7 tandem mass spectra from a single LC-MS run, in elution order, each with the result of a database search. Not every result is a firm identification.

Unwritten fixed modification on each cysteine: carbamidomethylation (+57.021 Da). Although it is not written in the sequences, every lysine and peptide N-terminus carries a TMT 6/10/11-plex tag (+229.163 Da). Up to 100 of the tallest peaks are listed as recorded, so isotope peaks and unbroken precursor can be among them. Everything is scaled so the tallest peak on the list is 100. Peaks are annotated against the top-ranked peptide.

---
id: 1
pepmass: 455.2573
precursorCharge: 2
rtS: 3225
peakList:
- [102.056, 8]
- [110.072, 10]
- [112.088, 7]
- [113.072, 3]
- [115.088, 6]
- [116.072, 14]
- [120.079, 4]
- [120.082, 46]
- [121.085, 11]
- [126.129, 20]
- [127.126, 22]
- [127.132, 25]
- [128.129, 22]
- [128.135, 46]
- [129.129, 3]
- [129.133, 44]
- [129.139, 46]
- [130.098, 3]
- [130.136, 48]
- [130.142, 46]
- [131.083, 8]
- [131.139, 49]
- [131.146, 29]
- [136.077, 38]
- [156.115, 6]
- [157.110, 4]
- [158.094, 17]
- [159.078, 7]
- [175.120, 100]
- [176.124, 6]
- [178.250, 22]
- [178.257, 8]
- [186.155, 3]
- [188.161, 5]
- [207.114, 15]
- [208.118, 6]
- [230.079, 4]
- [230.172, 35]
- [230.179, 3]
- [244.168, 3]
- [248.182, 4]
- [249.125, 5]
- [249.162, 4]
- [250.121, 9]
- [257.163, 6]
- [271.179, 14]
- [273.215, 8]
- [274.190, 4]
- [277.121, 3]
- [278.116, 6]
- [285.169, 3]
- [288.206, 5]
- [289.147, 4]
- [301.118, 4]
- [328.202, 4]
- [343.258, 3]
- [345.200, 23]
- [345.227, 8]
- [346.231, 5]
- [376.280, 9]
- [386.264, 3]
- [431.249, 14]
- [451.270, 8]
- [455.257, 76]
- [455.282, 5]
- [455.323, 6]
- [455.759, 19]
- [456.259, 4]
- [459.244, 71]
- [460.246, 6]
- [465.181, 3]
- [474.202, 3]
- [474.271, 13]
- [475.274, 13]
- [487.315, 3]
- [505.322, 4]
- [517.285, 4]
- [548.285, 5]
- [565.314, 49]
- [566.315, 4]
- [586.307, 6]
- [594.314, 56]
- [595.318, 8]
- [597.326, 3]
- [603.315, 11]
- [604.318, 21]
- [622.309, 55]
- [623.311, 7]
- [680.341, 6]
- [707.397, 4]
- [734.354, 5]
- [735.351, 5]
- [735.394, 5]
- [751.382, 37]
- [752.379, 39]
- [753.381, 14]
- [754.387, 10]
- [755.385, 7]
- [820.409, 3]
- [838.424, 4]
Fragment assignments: nothing assigned
Proposed sequence: no confident match

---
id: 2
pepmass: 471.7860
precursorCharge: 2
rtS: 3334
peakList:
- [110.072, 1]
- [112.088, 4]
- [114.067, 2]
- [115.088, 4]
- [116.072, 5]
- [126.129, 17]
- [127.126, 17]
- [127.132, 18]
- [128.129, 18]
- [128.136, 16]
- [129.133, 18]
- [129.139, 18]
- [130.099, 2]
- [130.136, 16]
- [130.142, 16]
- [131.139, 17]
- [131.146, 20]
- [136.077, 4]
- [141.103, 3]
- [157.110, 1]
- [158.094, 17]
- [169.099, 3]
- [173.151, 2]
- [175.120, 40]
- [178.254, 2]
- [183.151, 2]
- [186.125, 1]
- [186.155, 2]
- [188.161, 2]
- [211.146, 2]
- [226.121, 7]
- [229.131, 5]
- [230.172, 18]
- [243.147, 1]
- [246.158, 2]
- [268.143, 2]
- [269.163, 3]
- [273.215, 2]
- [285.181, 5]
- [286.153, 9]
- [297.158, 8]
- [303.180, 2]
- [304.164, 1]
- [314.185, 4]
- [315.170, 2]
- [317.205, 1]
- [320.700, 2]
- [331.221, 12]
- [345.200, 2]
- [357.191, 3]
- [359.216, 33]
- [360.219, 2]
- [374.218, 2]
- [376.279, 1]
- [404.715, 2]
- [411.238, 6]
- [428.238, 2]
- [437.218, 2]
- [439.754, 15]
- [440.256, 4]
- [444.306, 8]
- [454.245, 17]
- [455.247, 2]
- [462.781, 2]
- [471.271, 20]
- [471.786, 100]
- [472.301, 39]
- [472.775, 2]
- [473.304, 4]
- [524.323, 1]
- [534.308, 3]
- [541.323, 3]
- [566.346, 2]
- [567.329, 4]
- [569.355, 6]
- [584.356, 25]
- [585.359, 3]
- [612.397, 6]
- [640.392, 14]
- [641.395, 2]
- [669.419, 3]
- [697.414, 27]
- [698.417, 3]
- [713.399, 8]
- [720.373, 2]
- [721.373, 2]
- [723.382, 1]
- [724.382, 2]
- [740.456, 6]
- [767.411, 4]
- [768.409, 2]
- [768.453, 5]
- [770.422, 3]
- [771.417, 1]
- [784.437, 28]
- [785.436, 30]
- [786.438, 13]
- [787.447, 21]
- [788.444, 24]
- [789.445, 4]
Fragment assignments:
471.786	precursor(2+)
175.120	y1
359.216	b1
697.414	b5
584.356	y6
131.146	reporter
230.172	whole tag
127.132	reporter
129.139	reporter
129.133	reporter
128.129	reporter
126.129	reporter
127.126	reporter
158.094	y1-NH3
454.245	y5-NH3
131.139	reporter
130.142	reporter
128.136	reporter
130.136	reporter
640.392	b4
331.221	a1
286.153	y3-NH3
444.306	a2
297.158	int PAGA
226.121	int PAG
612.397	a4
569.355	b3
740.456	a6
229.131	y2-NH3
768.453	b6
112.088	immonium R-NH3
567.329	y6-NH3
169.099	int PA
698.417	b5+i
585.359	y6+i
669.419	a5
357.191	y4-NH3
141.103	int PA-CO
462.781	precursor-H2O(2+)
303.180	y3
246.158	y2
360.219	b1+i
374.218	y4
641.395	b4+i
455.247	y5-NH3+i
211.146	int LP
183.151	int LP-CO
157.110	y1-H2O
Proposed sequence: ELPAGAR (45%)

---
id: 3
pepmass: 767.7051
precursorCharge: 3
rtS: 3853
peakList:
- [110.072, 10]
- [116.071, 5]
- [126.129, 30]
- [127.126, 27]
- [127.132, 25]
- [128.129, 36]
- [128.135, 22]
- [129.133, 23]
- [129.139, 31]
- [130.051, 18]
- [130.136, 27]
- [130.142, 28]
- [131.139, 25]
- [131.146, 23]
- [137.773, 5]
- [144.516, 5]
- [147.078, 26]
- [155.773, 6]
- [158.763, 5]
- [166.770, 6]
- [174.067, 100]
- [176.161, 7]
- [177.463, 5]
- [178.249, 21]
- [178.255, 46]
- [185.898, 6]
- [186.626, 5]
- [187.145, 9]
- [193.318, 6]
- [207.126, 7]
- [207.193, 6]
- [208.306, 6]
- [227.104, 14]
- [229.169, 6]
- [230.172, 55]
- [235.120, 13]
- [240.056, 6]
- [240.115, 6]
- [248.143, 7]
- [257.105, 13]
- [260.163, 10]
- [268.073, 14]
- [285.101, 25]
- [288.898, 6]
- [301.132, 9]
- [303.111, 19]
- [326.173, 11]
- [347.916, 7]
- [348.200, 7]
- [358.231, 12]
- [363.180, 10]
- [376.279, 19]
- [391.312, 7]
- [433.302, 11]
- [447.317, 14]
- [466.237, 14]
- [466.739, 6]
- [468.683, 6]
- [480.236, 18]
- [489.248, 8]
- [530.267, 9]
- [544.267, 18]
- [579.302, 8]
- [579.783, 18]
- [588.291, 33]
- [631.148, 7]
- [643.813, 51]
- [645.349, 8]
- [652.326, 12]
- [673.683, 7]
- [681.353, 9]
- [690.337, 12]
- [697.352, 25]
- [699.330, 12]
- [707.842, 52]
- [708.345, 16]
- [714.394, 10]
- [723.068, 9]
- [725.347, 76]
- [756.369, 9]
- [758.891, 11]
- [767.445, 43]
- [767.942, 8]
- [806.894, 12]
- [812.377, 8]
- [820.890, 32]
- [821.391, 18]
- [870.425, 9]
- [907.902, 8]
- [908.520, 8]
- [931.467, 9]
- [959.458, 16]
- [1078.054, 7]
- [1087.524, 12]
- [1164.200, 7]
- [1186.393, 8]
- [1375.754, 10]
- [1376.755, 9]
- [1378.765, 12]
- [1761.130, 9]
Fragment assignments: nothing assigned
Proposed sequence: no confident match

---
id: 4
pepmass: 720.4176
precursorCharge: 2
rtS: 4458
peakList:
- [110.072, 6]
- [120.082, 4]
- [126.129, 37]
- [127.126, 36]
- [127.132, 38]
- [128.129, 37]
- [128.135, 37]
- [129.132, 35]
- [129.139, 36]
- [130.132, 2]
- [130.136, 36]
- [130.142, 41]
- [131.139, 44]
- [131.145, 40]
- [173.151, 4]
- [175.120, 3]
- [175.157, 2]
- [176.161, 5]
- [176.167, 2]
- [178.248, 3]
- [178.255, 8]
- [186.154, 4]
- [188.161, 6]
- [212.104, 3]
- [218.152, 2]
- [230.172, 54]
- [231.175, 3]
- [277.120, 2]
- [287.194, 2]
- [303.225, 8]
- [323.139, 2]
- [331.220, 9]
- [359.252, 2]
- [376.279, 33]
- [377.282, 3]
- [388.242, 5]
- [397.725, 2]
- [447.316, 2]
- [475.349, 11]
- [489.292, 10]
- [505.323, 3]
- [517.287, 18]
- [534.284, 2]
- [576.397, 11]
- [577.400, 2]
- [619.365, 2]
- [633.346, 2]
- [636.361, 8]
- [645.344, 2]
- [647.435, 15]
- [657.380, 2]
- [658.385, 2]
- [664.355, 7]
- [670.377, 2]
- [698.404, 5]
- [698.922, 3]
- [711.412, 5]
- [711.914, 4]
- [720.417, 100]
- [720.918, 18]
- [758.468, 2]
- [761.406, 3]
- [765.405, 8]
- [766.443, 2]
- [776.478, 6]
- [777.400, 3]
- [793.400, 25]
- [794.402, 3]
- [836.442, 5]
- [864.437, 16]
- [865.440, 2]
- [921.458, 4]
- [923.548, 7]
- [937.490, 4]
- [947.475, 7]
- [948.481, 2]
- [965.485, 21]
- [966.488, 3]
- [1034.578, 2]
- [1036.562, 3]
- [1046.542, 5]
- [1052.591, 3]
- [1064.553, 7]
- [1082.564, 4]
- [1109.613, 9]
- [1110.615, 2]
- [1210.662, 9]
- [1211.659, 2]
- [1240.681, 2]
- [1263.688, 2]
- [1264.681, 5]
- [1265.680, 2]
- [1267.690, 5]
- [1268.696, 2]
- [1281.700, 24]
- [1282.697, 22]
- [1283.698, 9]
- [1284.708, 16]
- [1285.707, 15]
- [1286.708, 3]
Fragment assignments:
720.417	precursor(2+)
230.172	whole tag
131.139	reporter
130.142	reporter
131.145	reporter
127.132	reporter
126.129	reporter
128.135	reporter
128.129	reporter
127.126	reporter
130.136	reporter
129.139	reporter
129.132	reporter
376.279	y1
793.400	b5
965.485	b7
720.918	precursor(2+)+i
864.437	b6
647.435	y4
475.349	y2
576.397	y3
765.405	a5
636.361	a4
664.355	b4
1064.553	b8
947.475	b7-H2O
776.478	y5
711.412	precursor-H2O(2+)
1046.542	b8-H2O
836.442	a6
711.914	precursor-H2O(2+)+i
120.082	immonium F
937.490	a7
794.402	b5+i
966.488	b7+i
377.282	y1+i
231.175	whole tag+i
1036.562	a8
948.481	b7-H2O+i
577.400	y3+i
865.440	b6+i
359.252	y1-NH3
130.132	reporter
758.468	y5-H2O
Proposed sequence: FTADEATVK (55%)

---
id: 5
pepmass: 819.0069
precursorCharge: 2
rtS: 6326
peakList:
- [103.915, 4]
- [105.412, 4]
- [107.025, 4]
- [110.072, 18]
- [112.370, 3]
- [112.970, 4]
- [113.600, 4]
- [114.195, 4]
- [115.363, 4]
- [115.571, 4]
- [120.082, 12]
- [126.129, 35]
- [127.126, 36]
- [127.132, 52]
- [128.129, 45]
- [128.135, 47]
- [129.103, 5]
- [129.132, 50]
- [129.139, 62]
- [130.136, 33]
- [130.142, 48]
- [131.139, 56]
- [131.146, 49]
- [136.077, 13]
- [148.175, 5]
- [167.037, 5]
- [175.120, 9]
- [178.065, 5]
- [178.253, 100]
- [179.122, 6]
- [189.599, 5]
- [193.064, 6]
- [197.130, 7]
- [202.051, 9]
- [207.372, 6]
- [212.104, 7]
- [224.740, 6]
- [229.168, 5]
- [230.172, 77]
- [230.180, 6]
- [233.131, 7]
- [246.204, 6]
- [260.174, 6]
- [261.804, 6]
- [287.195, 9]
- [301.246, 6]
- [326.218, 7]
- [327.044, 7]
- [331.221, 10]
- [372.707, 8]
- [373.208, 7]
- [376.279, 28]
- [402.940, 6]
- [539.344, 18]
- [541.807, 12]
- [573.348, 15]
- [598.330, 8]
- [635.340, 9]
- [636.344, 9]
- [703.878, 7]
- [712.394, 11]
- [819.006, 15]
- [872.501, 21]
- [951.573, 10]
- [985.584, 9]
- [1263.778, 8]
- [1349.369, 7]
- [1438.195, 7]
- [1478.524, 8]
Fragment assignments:
230.172	whole tag
129.139	reporter
131.139	reporter
127.132	reporter
129.132	reporter
131.146	reporter
130.142	reporter
128.135	reporter
128.129	reporter
127.126	reporter
126.129	reporter
130.136	reporter
376.279	y1
872.501	b6
539.344	y2
573.348	b3
819.006	precursor(2+)
136.077	immonium Y
331.221	b1
951.573	y6
985.584	b7
Proposed sequence: TLEIEGIIYK (90%)
Protein match: DNA 3'-5' helicase (Dhaf_0673, B8FVV2)
Species: Desulfitobacterium hafniense
Order not shown by the fragments: L2-E3, E5-G6

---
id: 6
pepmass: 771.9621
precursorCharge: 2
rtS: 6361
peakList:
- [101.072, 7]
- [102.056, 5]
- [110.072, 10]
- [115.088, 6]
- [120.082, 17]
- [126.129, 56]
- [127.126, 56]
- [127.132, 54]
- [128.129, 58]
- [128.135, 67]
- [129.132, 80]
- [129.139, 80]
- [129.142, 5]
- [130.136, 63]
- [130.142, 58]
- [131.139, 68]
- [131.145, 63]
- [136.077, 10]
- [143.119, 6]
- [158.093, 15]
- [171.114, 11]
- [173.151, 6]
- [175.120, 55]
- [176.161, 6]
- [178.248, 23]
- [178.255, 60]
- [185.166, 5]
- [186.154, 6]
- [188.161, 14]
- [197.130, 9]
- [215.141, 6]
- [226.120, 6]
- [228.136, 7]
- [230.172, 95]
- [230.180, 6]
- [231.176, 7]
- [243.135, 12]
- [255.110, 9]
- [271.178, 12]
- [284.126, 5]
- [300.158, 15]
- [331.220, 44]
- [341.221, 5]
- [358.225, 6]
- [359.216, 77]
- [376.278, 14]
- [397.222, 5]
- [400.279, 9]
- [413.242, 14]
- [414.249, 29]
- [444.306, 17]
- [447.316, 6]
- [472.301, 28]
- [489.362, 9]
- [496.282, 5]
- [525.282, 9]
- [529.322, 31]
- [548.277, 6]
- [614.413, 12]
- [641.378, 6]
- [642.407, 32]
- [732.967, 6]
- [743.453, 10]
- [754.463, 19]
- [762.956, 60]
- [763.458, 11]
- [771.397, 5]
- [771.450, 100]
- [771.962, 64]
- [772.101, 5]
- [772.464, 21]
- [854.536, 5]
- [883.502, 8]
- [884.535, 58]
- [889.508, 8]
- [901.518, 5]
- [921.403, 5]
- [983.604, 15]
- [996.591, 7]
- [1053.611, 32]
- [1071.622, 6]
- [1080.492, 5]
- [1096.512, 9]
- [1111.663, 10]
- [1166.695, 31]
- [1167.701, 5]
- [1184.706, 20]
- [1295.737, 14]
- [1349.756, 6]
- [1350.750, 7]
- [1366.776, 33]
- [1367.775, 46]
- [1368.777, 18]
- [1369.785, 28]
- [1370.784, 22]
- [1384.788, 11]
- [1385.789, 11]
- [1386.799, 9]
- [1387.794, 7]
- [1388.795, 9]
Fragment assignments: nothing assigned
Proposed sequence: unassigned

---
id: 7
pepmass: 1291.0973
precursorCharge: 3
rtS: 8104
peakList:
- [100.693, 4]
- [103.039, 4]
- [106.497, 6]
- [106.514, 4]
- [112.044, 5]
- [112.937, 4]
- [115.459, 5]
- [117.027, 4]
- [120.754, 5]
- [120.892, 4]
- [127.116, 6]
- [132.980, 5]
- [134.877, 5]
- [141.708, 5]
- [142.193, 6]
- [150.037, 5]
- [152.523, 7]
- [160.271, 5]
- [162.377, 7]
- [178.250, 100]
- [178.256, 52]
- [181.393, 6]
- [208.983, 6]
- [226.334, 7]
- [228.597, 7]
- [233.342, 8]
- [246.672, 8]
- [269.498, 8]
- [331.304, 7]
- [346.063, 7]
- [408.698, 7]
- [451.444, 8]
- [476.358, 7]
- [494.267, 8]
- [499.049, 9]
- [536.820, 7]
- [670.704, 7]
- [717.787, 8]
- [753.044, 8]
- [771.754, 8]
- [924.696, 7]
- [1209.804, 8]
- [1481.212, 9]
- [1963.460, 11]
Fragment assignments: nothing assigned
Proposed sequence: not identified

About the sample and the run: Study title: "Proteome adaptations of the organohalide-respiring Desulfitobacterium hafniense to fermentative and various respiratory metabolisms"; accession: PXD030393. Sample from Desulfitobacterium hafniense DCB-2. Digested with trypsin. Fragmentation was carried out by HCD, with Orbitrap Fusion Lumos as the instrument.